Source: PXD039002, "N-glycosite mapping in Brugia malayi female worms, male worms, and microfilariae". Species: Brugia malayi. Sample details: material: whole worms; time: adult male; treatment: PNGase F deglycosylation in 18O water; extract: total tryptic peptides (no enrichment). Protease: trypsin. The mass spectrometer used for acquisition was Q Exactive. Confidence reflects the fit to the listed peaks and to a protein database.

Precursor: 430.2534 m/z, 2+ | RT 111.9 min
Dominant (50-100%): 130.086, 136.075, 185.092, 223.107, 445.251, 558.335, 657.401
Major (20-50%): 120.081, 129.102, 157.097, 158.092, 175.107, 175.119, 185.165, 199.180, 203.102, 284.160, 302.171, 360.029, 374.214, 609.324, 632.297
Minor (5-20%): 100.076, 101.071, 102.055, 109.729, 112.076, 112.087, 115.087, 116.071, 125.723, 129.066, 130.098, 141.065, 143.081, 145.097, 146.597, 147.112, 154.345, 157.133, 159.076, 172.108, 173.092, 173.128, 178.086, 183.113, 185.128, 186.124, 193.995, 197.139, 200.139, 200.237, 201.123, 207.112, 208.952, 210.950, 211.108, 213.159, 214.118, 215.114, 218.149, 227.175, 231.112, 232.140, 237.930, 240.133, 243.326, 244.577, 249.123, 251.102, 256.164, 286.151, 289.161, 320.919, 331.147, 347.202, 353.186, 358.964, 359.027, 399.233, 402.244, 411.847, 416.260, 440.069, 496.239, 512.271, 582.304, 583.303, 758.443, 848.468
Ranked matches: {"TTVLAAAGR": "secure, 99%"}
Mods: none; Calculated monoisotopic mass: 858.4923 Da; Explained intensity: 39%; Bond coverage: 7 of 8; Taxon: Brugia malayi; Neutral mass: 858.492 Da
Ions assigned: 175.119 y1 +R | 232.140 y2 +G | 374.214 y4 +AA | 445.251 y5 +A | 558.335 y6 +L | 657.401 y7 +V | 758.443 y8 +T | 203.102 b2 +TT | 302.171 b3 +V | 158.092 y1-NH3 | 215.114 y2-NH3 | 286.151 y3-NH3 | 185.092 b2-H2O | 284.160 b3-H2O | 175.107 a2 | 214.118 int(AAA) | 256.164 int(LAA) | 112.087 immonium R-NH3